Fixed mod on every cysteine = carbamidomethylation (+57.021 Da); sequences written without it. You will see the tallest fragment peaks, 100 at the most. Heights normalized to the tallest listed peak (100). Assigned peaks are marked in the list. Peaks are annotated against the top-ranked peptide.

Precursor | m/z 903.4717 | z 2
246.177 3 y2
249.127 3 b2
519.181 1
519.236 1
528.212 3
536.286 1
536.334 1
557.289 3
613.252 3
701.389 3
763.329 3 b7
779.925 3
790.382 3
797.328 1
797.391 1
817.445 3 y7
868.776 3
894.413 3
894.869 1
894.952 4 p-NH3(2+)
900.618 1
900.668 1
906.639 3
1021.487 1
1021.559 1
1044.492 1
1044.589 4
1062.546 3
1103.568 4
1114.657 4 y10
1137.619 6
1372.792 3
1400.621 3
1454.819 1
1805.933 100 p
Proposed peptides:
  TFNAEEALINRDSVVK (0.90)
PTMs: none | Elemental formula: C78H128N22O27 | Matched intensity: 66% | Cleavages seen: 5 of 15

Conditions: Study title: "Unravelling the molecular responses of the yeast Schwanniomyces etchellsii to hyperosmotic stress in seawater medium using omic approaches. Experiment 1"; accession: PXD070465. Proteolysis: trypsin. The mass spectrometer was TripleTOF 6600+.